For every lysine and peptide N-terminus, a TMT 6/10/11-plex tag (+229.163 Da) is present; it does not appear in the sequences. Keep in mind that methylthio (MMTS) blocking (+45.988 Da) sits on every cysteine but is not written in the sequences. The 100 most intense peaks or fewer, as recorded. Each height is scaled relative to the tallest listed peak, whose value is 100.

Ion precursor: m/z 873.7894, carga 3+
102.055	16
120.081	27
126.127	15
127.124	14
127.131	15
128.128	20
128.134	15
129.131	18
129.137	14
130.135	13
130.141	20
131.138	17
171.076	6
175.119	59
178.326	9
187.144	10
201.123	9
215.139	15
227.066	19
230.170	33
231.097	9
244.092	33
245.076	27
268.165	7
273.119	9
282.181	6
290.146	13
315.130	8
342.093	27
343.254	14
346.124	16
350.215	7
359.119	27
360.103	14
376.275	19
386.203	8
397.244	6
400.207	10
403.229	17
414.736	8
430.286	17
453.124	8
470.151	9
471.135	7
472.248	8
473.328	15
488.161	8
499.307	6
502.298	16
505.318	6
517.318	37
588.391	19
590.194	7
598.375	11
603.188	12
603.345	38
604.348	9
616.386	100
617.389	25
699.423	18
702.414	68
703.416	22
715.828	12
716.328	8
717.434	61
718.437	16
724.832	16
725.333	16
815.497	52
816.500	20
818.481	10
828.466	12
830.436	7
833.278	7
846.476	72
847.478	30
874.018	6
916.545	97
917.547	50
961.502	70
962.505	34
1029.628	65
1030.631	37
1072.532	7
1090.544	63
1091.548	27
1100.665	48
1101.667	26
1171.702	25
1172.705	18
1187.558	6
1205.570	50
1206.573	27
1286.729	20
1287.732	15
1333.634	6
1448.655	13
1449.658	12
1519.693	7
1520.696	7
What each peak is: 175.119 = y1, 290.146 = y2, 403.229 = y3, 502.298 = y4, 603.345 = y5, 702.414 = y6, 815.497 = y7, 916.545 = y8, 1029.628 = y9, 1100.665 = y10, 1171.702 = y11, 1286.729 = y12, 343.254 = b1, 430.286 = b2, 517.318 = b3, 616.386 = b4, 717.434 = b5, 846.476 = b6, 961.502 = b7, 1090.544 = b8, 1205.570 = b9, 1333.634 = b10, 1448.655 = b11, 1519.693 = b12, 273.119 = y2-NH3, 386.203 = y3-NH3, 499.307 = b3-H2O, 598.375 = b4-H2O, 699.423 = b5-H2O, 828.466 = b6-H2O, 1072.532 = b8-H2O, 1187.558 = b9-H2O, 588.391 = a4, 818.481 = a6, 187.144 = internal LT-CO, 201.123 = internal VT, 215.139 = internal LT, 227.066 = internal ED-H2O, 231.097 = internal TE, 244.092 = internal DQ, 245.076 = internal ED, 315.130 = internal QDA, 342.093 = internal DED-H2O, 346.124 = internal TED, 359.119 = internal DQD, 360.103 = internal DED, 488.161 = internal DEDQ, 102.055 = Imm-E, 230.170 = intact tag, 126.127 = tag reporter, 127.124 = tag reporter, 127.131 = tag reporter, 128.128 = tag reporter, 128.134 = tag reporter, 129.131 = tag reporter, 129.137 = tag reporter, 130.135 = tag reporter, 130.141 = tag reporter, 131.138 = tag reporter, 604.348 = y5 M+1, 617.389 = b4 M+1, 703.416 = y6 M+1, 718.437 = b5 M+1, 816.500 = y7 M+1, 847.478 = b6 M+1, 917.547 = y8 M+1, 962.505 = b7 M+1, 1030.631 = y9 M+1, 1091.548 = b8 M+1, 1101.667 = y10 M+1, 1172.705 = y11 M+1, 1206.573 = b9 M+1, 1287.732 = y12 M+1, 1449.658 = b11 M+1, 1520.696 = b12 M+1
Suggested sequence: LSSVTEDEDQDAALTIVTVLDR
Confidence in the match: 0.99
Molecular formula: C108[13C]4H188N27[15N]O43 | Calculated monoisotopic mass: 2618.3490 Da | Intensity explained: 89% | Source protein: Caveolae-associated protein 4 (Cavin4, A2AMM0) | Position in protein: 18-39 | Order not shown by the fragments: none

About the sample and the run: Origin (species): Mus musculus. Recorded for this sample: strain: C57BL/6J; material: quadriceps muscle; extract: TiO2 phosphopeptide enrichment (acetyl-lysine flow-through); sex: female; mixed groups: young, aged, aged + Corylin, pooled reference. Protease for the digest: trypsin. The peptides were measured on Orbitrap Fusion Lumos.